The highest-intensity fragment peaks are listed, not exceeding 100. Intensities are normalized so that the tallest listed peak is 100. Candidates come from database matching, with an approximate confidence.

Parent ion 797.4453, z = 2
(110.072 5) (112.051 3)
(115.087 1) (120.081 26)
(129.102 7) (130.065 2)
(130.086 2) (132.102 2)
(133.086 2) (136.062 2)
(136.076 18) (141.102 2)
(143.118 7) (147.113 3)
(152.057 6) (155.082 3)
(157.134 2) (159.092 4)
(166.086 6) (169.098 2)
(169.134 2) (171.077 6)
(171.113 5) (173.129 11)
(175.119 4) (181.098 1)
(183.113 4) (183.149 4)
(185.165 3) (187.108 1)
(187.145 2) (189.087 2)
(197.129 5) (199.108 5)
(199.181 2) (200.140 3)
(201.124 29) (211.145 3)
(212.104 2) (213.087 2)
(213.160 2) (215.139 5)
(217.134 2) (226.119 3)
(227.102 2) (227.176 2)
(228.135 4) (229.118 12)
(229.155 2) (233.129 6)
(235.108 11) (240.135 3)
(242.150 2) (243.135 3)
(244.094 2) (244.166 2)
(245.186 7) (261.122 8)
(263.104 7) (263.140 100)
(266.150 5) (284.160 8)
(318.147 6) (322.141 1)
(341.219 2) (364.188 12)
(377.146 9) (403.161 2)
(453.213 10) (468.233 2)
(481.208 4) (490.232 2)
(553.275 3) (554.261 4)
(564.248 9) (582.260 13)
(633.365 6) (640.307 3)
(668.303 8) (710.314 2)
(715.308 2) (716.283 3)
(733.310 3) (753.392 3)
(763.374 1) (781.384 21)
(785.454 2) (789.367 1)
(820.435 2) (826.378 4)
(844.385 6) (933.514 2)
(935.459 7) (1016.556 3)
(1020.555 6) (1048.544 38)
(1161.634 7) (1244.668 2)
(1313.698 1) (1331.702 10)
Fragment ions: 132.102 is y1 | 245.186 is y2 | 229.118 is b2 | 668.303 is b6 | 781.384 is b7 | 935.459 is b9 | 468.233 is b9 2+ | 1048.544 is b10 | 1161.634 is b11 | 227.176 is y2-H2O | 763.374 is b7-H2O | 1244.668 is b12-H2O | 1331.702 is b13-H2O | 201.124 is a2 | 640.307 is a6 | 753.392 is a7 | 1020.555 is a10 | 110.072 is imm. H
Candidate: DISTNHLPGLLTSLL
Estimated confidence: 99%
Alternative assignments: nothing close
Modifications: none | Formula: C71H120N18O23 | Calculated mass: 1592.8774 Da | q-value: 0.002 | Source protein: Proline-, glutamic acid- and leucine-rich protein 1 (Pelp1, Q9DBD5) | Protein positions: 171-185

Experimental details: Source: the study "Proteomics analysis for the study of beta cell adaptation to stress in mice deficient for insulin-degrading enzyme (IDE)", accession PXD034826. The sample analysed here came from Mus musculus. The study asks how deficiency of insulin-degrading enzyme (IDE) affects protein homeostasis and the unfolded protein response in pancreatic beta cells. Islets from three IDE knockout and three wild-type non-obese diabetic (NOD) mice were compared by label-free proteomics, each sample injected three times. Sample conditions: strain: NOD; material: pancreatic islets. Protein cleavage by trypsin. Run on timsTOF. Fragment m/z values are singly charged equivalents where a charge could be assigned, and as recorded otherwise.